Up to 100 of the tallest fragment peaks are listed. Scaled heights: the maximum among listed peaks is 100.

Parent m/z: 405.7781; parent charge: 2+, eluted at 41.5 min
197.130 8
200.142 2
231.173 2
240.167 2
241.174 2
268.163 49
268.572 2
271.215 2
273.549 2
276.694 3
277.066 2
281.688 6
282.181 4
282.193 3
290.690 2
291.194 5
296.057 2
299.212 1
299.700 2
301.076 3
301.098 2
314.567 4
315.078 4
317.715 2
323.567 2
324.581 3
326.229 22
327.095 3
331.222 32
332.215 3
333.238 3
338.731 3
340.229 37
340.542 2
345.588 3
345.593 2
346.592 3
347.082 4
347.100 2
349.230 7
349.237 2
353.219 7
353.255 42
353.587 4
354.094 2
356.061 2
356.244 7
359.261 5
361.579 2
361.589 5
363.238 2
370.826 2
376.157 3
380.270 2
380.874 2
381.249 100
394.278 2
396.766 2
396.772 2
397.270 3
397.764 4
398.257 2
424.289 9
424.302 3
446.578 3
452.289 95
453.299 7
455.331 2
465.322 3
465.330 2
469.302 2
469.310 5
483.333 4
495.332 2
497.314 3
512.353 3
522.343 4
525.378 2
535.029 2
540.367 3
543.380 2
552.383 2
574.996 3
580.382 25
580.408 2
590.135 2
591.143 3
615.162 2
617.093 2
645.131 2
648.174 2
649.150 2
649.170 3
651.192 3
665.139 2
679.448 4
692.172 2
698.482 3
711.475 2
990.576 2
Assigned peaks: b4 = 381.25 | b5 = 452.29 | b3 = 268.16 | a4 = 353.26 | b7^2+ = 340.23 | b7-H2O^2+ = 331.22 | b6 = 580.38 | a5 = 424.29 | b2 = 197.13 | int. PALA = 353.22 | y7^2+ = 356.24 | b6-H2O^2+ = 281.69 | y3 = 359.26 | b7 = 679.45 | b6-NH3^2+ = 282.18 | prec-NH3^2+ = 397.27 | y7 = 711.48 | y2 = 231.17 | b6^2+ = 290.69 | y5 = 543.38 | a6 = 552.38 | a3 = 240.17 | b4-H2O = 363.24 | prec-H2O^2+ = 396.77
Candidate: VPALAKVL
P(correct): 90%
Not ruled out: PVLAAKVI, probability 5%
Mods: none
Intensity explained: 67%
Bond coverage: 7 of 7
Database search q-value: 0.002
Source protein: Protein phosphatase EYA3 (Eya3, P97480)
Protein's organism: Mus musculus
Precursor neutral mass: 809.542 Da

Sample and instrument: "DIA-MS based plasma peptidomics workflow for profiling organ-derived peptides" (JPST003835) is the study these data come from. The sample derives from Mus musculus. Experimental condition: material: plasma; extract: endogenous peptide extract. Was there a digestion step? No, the peptides were measured without protease treatment. For these measurements the instrument was timsTOF HT.